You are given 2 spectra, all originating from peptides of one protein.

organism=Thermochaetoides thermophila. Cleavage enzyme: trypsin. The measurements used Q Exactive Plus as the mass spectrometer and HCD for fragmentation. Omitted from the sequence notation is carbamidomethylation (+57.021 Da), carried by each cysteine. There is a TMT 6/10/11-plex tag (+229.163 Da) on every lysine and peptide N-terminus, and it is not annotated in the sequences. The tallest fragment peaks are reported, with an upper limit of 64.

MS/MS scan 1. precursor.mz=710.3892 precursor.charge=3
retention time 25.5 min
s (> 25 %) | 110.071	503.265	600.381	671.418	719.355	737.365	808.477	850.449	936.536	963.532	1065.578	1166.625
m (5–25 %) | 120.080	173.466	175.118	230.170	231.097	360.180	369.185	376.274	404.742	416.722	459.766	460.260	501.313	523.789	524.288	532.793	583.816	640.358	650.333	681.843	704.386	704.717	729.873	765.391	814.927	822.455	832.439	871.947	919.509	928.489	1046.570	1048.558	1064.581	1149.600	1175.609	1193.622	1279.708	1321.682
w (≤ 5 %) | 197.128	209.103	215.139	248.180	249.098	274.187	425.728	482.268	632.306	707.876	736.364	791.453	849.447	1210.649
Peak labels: 175.118: y1, 274.187: y2, 501.313: y4, 600.381: y5, 671.418: y6, 808.477: y7, 404.742: y7++, 936.536: y8, 1065.578: y9, 1166.625: y10, 583.816: y10++, 1279.708: y11, 640.358: y11++, 503.265: b3, 650.333: b4, 737.365: b5, 850.449: b6, 963.532: b7, 1064.581: b8, 1193.622: b9, 1321.682: b10, 729.873: b11++, 765.391: b12++, 814.927: b13++, 871.947: b14++, 928.489: b15++, 791.453: y7-NH3, 919.509: y8-NH3, 460.260: y8-NH3++, 1048.558: y9-NH3, 524.288: y9-H2O++, 1149.600: y10-NH3, 719.355: b5-H2O, 832.439: b6-H2O, 1046.570: b8-H2O, 1175.609: b9-H2O, 822.455: a6, 704.386: parent-H2O+++, 704.717: parent-NH3+++, 197.128: internal LT-H2O, 209.103: internal HA, 215.139: internal LT, 231.097: internal TE, 110.071: Imm-H, 120.080: Imm-F, 230.170: cleaved tag
Candidate sequences:
  SADFSLLTEQHAVNIVR (0.99)

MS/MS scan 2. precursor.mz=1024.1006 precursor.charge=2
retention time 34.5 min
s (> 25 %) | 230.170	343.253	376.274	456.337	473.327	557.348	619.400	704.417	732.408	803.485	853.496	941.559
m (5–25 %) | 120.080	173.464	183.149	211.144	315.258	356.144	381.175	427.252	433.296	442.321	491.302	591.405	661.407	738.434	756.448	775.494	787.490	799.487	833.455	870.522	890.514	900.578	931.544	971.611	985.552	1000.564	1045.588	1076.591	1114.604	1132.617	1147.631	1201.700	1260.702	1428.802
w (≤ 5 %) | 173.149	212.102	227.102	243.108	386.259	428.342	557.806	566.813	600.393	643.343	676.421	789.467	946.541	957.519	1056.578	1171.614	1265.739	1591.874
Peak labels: 376.274: y1, 491.302: y2, 661.407: y4, 789.467: y5, 890.514: y6, 1076.591: y7, 1147.631: y8, 1260.702: y9, 1428.802: y11, 1591.874: y12, 343.253: b1, 456.337: b2, 619.400: b3, 787.490: b5, 900.578: b6, 971.611: b7, 315.258: a1, 428.342: a2, 591.405: a3, 230.170: cleaved tag
Candidate sequences:
  IIYPALAWTQGLDK (0.99)

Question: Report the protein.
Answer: arginine--tRNA ligase (CTHT_0039930, G0S8Q1, Chaetomium thermophilum).

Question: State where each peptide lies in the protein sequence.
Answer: IIYPALAWTQGLDK (57-70), SADFSLLTEQHAVNIVR (545-561).

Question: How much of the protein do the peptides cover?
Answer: covered=31; length=639 residues; coverage=5%